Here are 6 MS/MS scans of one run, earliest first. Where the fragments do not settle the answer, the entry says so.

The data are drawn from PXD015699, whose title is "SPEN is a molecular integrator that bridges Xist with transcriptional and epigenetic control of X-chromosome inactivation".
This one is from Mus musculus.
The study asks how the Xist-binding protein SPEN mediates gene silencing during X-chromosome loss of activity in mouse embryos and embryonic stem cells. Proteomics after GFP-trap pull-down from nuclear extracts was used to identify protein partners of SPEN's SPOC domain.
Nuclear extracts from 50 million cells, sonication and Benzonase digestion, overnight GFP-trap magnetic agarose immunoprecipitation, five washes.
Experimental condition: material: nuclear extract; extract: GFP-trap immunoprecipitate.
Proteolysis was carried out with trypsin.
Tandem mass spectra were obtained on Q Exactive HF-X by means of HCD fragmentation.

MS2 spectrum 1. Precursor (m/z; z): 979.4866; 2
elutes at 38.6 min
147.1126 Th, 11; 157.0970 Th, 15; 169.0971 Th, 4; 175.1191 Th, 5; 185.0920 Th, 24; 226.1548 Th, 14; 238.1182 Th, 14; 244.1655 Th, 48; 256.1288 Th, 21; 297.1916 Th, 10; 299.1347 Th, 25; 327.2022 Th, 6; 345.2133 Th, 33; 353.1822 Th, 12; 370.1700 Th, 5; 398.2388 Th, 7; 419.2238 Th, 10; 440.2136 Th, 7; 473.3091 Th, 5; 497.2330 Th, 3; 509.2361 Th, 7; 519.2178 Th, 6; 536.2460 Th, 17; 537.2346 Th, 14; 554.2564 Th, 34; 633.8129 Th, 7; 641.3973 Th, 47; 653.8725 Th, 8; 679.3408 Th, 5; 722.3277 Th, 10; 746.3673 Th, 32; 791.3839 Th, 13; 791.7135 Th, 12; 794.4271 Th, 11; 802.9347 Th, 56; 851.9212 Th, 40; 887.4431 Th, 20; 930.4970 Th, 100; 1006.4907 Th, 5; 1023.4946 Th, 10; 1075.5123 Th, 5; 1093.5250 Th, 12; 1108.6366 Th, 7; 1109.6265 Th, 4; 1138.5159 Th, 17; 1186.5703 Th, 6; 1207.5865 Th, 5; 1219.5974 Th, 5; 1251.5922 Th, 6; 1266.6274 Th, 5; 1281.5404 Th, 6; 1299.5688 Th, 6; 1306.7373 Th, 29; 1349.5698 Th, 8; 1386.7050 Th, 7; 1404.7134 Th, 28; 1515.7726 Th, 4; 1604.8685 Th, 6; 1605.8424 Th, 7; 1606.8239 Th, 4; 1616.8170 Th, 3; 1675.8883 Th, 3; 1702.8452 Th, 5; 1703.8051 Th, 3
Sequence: SPAPSNPTLSPST(ph)PAKTPK (prob. 0.60); alternatively SPAPSNPTLSPS(ph)TPAKTPK (prob. 0.25); alternatively SPAPSNPTLS(ph)PSTPAKTPK (prob. 0.05)
These differ only in where the modification sits.
Peak assignments (first sequence): prec-98^2+ at 930.4970, y16-98^2+ at 802.9347, y2 at 244.1655, y6 at 641.3973, y16^2+ at 851.9212, b6 at 554.2564, y3 at 345.2133, y13-98 at 1306.7373, y13 at 1404.7134, int(PSN) at 299.1347, b2 at 185.0920, b3 at 256.1288, y17^2+ at 887.4431, b6-18 at 536.2460, a2 at 157.0970, b3-18 at 238.1182, y2-18 at 226.1548, b6-17 at 537.2346, b4 at 353.1822, y10 at 1093.5250, y1 at 147.1126, int(PAK) at 297.1916, y13-98^2+ at 653.8725, int(PAKT) at 398.2388, y13-18 at 1386.7050, y11-98 at 1108.6366, b5 at 440.2136, y3-18 at 327.2022, y16-98 at 1604.8685, b13-18 at 1299.5688, y16 at 1702.8452, b13-98 at 1219.5974, int(APSN) at 370.1700, y4 at 473.3091, y10-18 at 1075.5123, y9 at 1006.4907, int(PA) at 169.0971, b16-98 at 1515.7726, y17-98 at 1675.8883, int(PSNPT) at 497.2330, b17-98 at 1616.8170

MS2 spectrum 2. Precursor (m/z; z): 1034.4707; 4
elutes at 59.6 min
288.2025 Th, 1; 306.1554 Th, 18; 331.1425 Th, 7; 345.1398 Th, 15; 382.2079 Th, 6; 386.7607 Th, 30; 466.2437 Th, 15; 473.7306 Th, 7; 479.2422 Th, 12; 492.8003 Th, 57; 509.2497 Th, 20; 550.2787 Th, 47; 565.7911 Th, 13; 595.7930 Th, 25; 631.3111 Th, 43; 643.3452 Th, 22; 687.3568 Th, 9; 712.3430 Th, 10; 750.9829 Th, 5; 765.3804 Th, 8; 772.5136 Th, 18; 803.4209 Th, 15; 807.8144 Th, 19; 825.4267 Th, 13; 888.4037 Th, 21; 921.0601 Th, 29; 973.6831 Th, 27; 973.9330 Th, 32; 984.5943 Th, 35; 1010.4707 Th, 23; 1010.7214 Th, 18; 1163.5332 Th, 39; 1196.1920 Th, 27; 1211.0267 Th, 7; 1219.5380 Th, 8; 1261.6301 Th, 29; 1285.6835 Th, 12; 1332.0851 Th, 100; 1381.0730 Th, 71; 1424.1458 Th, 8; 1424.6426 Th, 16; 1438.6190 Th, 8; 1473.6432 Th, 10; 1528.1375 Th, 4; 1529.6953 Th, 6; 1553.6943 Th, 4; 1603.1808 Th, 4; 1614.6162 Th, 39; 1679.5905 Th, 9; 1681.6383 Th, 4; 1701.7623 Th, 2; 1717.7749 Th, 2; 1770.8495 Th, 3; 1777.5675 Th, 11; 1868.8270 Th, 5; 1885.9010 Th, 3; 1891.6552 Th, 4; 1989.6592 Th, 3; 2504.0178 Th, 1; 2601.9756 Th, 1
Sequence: MLPHAPGVQMQAIPEDAVHEDS(ph)GDEDGEDPDKRISIR (prob. 0.75)
Peak assignments: y24-98^2+ at 1332.0851, y24^2+ at 1381.0730, y8^2+ at 492.8003, b5 at 550.2787, b12^2+ at 631.3111, y8 at 984.5943, y6^2+ at 386.7607, y24^3+ at 921.0601, b11^2+ at 595.7930, y11^2+ at 643.3452, y6 at 772.5136, int(PHA) at 306.1554, y26-98^2+ isotope at 1424.6426, b8 at 803.4209, b9^2+ at 466.2437, y11 at 1285.6835, b4 at 479.2422, y33^3+ at 1219.5380, y13^2+ at 765.3804, y26-98^2+ at 1424.1458, int(MQA) at 331.1425, int(PGVQ) at 382.2079, y28-98^2+ at 1553.6943, y2 at 288.2025

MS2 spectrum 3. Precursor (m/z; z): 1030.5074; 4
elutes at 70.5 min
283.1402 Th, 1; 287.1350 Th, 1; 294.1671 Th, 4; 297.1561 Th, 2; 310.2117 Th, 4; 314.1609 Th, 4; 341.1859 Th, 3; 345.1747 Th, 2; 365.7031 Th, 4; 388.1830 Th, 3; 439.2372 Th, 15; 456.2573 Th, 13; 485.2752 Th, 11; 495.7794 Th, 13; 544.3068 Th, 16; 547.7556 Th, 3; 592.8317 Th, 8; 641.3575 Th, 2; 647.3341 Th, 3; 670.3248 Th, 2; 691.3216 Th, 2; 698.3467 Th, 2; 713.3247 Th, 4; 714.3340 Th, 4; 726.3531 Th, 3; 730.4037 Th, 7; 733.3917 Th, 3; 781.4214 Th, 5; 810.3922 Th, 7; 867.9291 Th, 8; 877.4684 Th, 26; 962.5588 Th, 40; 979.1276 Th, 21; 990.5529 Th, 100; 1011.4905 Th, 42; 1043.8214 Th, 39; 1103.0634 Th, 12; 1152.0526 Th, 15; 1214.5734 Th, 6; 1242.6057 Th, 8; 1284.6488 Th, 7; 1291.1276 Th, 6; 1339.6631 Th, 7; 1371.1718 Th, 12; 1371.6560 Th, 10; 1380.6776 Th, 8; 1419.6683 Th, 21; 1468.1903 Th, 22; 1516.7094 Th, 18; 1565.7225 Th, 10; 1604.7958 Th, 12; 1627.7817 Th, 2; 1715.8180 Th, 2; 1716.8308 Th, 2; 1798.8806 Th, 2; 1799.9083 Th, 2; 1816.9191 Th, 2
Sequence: HRPEPLFIPPPPSSYTPNPTSYSGATLYQSQLRS(ph)PR (prob. 0.65); alternatively HRPEPLFIPPPPSSYTPNPTSYSGATLYQS(ph)QLRSPR (prob. 0.10); alternatively HRPEPLFIPPPPSSYTPNPTSYSGATLY(ph)QSQLRSPR (prob. 0.05)
These differ only in where the modification sits.
Peak assignments (first sequence): b8 at 990.5529, a8 at 962.5588, y28^3+ at 1043.8214, b7 at 877.4684, y26^2+ at 1468.1903, y26^3+ at 979.1276, y25^2+ at 1419.6683, y27^2+ at 1516.7094, b9^2+ at 544.3068, y20^2+ at 1152.0526, b7^2+ at 439.2372, b8^2+ at 495.7794, y20-98^2+ at 1103.0634, b10^2+ at 592.8317, b6 at 730.4037, y9 at 1214.5734, b6^2+ at 365.7031, b2 at 294.1671, b13^2+ at 733.3917, b11^2+ at 641.3575, y5-17 at 691.3216, b16 at 1816.9191, b16-17 at 1799.9083

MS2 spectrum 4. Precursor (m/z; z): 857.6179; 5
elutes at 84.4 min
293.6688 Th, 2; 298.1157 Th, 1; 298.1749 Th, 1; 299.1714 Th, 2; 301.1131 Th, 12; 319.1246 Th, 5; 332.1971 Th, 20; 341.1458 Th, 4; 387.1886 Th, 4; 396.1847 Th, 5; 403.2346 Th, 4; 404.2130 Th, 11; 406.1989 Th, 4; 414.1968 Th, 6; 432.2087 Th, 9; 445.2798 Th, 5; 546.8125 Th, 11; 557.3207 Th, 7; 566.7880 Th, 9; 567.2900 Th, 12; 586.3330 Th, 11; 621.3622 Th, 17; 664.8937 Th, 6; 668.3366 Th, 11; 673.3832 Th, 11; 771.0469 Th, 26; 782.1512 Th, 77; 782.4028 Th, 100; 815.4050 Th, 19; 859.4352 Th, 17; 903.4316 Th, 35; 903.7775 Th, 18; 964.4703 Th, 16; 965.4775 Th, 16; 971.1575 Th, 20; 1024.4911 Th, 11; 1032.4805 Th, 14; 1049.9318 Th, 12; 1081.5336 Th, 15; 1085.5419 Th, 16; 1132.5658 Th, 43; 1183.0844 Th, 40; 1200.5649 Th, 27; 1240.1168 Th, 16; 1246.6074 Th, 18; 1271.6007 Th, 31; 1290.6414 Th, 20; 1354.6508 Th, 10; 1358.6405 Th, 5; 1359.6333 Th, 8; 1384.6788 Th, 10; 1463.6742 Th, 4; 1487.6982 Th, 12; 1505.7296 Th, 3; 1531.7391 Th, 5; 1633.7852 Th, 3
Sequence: SSSGLLEWDSKSDALETLGFLNHYQMKNPN(-nh3)GPYPYTLK (prob. 0.35)
Peak assignments: y10 at 1132.5658, y20^2+ at 1183.0844, y23^3+ at 903.4316, y11 at 1246.6074, y5 at 621.3622, b4-18 at 301.1131, y10^2+ isotope at 567.2900, a5 at 404.2130, y17^2+ at 1024.4911, y23^2+ at 1354.6508, b5 at 432.2087, y10^2+ at 566.7880, b5-18 at 414.1968, b4 at 319.1246, int(SDAL) at 387.1886, b14 at 1463.6742, y14 at 1633.7852, y13 at 1505.7296

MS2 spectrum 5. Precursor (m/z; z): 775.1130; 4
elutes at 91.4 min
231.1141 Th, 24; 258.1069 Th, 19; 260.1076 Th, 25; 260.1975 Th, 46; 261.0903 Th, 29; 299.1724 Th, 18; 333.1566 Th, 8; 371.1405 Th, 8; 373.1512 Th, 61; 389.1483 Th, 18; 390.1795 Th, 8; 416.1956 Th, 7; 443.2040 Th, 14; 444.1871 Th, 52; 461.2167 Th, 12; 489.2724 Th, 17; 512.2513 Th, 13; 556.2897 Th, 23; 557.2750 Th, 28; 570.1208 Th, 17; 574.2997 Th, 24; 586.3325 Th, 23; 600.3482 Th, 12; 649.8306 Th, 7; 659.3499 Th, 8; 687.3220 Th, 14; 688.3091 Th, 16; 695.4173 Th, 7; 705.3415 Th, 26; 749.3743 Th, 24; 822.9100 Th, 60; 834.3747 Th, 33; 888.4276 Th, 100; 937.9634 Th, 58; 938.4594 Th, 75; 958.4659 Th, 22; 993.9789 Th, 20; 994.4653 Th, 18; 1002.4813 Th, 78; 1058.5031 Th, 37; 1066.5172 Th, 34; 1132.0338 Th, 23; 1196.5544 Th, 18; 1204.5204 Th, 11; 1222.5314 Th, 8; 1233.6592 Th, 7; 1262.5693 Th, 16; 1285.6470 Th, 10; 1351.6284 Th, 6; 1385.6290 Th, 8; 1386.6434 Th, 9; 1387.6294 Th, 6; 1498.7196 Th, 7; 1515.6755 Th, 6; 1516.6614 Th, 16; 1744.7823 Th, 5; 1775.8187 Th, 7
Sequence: QFNALMEMQEVMFAEMRETYKNDIK isolated at M+1 (prob. 0.99)
Calculated mass: 3095.4225 Da | Explained intensity: 77% | Cleavages seen: 13 of 24
Peak assignments: y14^2+ at 888.4276, y16^2+ at 1002.4813, y15^2+ isotope at 938.4594, b3-17 at 373.1512, y13^2+ at 822.9100, y15^2+ at 937.9634, b4-17 at 444.1871, y2 at 260.1975, y17^2+ at 1066.5172, b7 at 834.3747, int(ME) at 261.0903, b5-17 at 557.2750, b6 at 705.3415, int(MQ) at 260.1076, y12^2+ at 749.3743, b5 at 574.2997, y18^2+ at 1132.0338, b5-18 at 556.2897, y16-17^2+ at 993.9789, int(QE) at 258.1069, int(EMQ) at 389.1483, int(NAL) at 299.1724, y19^2+ at 1196.5544, y4 at 489.2724, b6-17 at 688.3091, b6-18 at 687.3220, b4-18 at 443.2040, b4 at 461.2167, b10-18 at 1204.5204, b10 at 1222.5314, int(EMQ-18) at 371.1405, b3 at 390.1795, int(FNA) at 333.1566

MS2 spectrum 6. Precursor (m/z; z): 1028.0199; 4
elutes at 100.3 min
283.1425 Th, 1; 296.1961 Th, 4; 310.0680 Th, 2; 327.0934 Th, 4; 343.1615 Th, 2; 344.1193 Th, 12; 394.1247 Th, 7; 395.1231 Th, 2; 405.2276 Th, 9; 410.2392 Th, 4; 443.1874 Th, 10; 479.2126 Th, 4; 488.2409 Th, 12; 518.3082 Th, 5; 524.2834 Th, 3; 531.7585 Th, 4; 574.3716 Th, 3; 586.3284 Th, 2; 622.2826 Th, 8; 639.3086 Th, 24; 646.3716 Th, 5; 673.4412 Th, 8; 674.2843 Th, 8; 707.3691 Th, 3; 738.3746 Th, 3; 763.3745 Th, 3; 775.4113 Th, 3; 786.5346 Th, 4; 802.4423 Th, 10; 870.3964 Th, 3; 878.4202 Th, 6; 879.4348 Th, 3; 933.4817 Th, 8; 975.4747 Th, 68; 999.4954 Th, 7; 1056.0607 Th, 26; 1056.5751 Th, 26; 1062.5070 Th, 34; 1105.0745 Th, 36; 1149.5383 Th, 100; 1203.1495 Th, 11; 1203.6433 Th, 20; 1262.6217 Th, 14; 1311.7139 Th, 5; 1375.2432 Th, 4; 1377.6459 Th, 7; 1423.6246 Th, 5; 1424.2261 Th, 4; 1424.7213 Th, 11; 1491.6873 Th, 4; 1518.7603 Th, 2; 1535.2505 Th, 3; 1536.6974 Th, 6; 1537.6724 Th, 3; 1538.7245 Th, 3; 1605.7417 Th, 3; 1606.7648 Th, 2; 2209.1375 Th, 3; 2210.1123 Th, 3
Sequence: SEKMES(ph)PVSTPAVLPLHLLVPVVNNDISSPCEQIMVR (prob. 0.65); alternatively S(ph)EKMESPVSTPAVLPLHLLVPVVNNDISSPCEQIMVR (prob. 0.20); alternatively SEKMESPVST(ph)PAVLPLHLLVPVVNNDISSPCEQIMVR (prob. 0.05); alternatively SEKMESPVS(ph)TPAVLPLHLLVPVVNNDISSPCEQIMVR (prob. 0.05)
These differ only in where the modification sits.
Peak assignments (first sequence): y10 at 1149.5383, y8 at 975.4747, b20^2+ at 1105.0745, y9 at 1062.5070, int(PVVNND) at 639.3086, y11 at 1262.6217, y8^2+ at 488.2409, int(NND) at 344.1193, b26^2+ isotope at 1424.7213, int(VNND) at 443.1874, y3 at 405.2276, int(PLHLLV) at 673.4412, b6-98 at 674.2843, y12 at 1377.6459, y7 at 878.4202, b14 at 1536.6974, y5 at 646.3716, y4 at 518.3082, b13 at 1423.6246, b26^2+ at 1424.2261, y9^2+ at 531.7585, y13 at 1491.6873, int(PVVN) at 410.2392, b26-98^2+ at 1375.2432, int(VPV) at 296.1961, b8-98 at 870.3964, y6 at 775.4113, b20 at 2209.1375, int(PVVNN) at 524.2834, y14 at 1605.7417, int(PLHLL) at 574.3716, int(NDI) at 343.1615